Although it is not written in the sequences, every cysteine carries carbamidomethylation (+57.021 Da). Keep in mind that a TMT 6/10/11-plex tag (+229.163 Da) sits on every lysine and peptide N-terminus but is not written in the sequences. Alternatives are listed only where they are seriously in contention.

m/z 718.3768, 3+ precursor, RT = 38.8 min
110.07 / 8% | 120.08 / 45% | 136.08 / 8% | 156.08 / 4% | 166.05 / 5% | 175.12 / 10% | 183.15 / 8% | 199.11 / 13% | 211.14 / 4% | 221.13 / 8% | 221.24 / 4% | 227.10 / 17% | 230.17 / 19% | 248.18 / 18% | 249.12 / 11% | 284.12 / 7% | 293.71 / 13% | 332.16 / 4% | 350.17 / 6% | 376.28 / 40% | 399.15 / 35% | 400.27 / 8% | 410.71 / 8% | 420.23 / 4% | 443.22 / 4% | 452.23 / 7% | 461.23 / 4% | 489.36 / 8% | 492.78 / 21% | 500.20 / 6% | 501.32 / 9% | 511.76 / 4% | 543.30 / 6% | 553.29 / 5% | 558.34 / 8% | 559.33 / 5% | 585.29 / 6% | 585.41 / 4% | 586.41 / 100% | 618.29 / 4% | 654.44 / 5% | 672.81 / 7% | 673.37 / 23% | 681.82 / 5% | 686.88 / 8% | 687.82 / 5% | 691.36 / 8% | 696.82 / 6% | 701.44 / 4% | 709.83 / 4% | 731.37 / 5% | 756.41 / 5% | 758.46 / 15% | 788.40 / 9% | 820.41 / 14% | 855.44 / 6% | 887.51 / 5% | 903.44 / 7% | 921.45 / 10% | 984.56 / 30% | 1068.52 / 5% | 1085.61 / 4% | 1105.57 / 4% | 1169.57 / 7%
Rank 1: GITGN(+0.98)M(+15.99)TFTPEGDPIK - very likely, 95%
PTMs: deamidation on N5 and oxidation on M6; Formula: C89[13C]8H155N19[15N]2O31S; Mass error: -1.9 ppm; Bond coverage: 14 of 15; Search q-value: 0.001
Fragment matches: y1 +K at 376.28, y2 +I at 489.36, y3 +P at 586.41, y3++ at 293.71, y4 +D at 701.44, y5 +G at 758.46, y6 +E at 887.51, y7 +P at 984.56, y7++ at 492.78, y8 +T at 1085.61, y8++ at 543.30, y14+++ at 585.29, b2 +GI at 400.27, b3 +T at 501.32, b4 +G at 558.34, b5 +N(+0.98) at 673.37, b6 +M(+15.99) at 820.41, b7 +T at 921.45, b8 +F at 1068.52, b9 +T at 1169.57, b6-CH4SO at 756.41, b7-H2O at 903.44, b9-CH4SO at 1105.57, int(PI-CO) at 183.15, int(TP) at 199.11, int(PI) at 211.14, int(TF-CO) at 221.13, int(PE) at 227.10, int(TF) at 249.12, int(PEG) at 284.12, int(TFT-H2O) at 332.16, int(TFT) at 350.17, int(PEGD) at 399.15, imm F at 120.08, intact tag at 230.17

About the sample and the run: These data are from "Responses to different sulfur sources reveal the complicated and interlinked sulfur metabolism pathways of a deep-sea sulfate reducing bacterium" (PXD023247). The specimen is from Oceanidesulfovibrio marinus. Sample conditions: run type: fraction series; strain: CS1; material: cells. Enzyme used for proteolysis: trypsin. Instrument = Q Exactive Plus; fragmentation = HCD.